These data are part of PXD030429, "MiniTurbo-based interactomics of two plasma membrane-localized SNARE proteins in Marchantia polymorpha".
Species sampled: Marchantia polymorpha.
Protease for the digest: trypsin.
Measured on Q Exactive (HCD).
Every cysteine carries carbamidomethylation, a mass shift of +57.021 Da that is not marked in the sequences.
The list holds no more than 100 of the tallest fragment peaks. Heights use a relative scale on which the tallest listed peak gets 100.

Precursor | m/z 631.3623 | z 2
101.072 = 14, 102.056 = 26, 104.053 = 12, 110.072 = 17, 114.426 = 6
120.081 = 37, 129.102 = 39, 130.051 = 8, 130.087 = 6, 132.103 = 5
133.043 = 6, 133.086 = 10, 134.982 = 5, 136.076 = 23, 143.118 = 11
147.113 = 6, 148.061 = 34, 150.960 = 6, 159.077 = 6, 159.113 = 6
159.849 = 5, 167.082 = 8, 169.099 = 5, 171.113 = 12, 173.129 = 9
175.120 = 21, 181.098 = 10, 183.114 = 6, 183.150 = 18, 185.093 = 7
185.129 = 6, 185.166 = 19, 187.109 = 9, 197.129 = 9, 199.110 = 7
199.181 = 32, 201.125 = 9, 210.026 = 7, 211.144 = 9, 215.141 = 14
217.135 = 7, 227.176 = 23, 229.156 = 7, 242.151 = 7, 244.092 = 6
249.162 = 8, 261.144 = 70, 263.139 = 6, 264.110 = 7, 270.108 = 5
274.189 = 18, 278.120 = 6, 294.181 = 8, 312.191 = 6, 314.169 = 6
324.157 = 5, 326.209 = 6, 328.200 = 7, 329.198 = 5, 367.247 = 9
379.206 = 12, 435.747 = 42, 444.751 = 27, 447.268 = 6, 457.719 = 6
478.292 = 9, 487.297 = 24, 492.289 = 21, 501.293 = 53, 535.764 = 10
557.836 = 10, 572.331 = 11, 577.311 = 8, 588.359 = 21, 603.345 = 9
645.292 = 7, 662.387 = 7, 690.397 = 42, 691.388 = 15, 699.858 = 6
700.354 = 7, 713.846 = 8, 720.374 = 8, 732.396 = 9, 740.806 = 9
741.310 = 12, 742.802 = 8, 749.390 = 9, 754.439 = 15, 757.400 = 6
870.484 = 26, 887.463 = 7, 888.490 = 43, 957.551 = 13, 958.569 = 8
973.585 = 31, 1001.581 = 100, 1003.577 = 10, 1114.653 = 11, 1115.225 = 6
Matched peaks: 102.056 imm E, 130.051 y(1)-H2O, 148.061 y(1), 183.150 a(2), 211.144 b(2), 261.144 y(2), 294.181 internal PTL-H2O, 312.191 internal PTL, 324.157 internal PPE, 367.247 b(3), 435.747 b(8)-H2O^2, 444.751 b(8)^2, 447.268 b(4)-NH3, 492.289 b(9)-H2O^2, 501.293 b(9)^2, 557.836 b(10)^2, 572.331 y(5), 577.311 internal PRPPE, 690.397 b(6), 870.484 b(8)-H2O, 888.490 b(8), 973.585 a(9), 1001.581 b(9), 1114.653 b(10)
Plausible peptides: {"LPRPPEPTLIE": "99%"}
PTMs: none
Explained intensity: 44%
Backbone bonds with an ion: 6 of 10
Measured neutral mass: 1260.710 Da
Specificity: one end was not made by the enzyme
Stretches of unproven order: L1-P2, P4-E6, P7-T8